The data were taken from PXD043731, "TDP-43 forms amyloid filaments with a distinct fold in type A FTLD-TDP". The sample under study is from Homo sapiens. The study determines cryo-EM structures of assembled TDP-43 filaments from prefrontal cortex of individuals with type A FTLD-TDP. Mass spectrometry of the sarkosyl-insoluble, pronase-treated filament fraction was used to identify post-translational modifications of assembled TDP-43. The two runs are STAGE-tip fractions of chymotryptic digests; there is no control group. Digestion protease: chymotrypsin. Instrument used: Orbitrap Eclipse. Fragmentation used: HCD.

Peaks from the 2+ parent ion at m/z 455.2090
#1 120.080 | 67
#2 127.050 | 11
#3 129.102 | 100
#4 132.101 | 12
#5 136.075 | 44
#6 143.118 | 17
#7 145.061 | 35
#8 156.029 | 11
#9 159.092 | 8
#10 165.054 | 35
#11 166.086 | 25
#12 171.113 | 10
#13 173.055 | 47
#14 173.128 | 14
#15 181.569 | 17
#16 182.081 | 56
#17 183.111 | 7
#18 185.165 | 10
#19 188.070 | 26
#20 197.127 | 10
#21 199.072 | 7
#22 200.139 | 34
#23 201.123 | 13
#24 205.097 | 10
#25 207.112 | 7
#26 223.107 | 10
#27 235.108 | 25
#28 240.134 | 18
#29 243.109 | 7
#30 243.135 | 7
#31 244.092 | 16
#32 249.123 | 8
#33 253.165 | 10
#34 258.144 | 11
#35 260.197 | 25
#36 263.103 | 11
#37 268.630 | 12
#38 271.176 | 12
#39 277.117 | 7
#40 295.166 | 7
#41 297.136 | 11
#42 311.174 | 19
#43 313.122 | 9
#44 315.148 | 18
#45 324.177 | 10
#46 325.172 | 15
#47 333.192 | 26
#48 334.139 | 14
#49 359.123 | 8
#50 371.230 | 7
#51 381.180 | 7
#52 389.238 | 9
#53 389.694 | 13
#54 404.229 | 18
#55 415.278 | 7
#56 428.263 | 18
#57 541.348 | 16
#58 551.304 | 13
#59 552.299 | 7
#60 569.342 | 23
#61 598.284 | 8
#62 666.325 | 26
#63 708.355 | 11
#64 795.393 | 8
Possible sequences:
1) DGADFAKW: confident
Elemental formula: C42H56N10O13 | Theoretical neutral mass: 908.4028 Da | Mass error: +0.7 ppm | Share of listed intensity explained: 24% | Bond coverage: 6 of 7 | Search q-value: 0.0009 | Measured neutral mass: 908.403 Da | Termini: one end was not made by the enzyme | Residues the ladder does not order: D1-G2
Peak identities: 120.080 [immonium F]; 173.055 [b2]; 145.061 [a2]; 666.325 [y5]; 333.192 [y2]; 404.229 [y3]; 244.092 [b3]; 334.139 [internal ADF]; 205.097 [y1]; 159.092 [immonium W]; 359.123 [b4]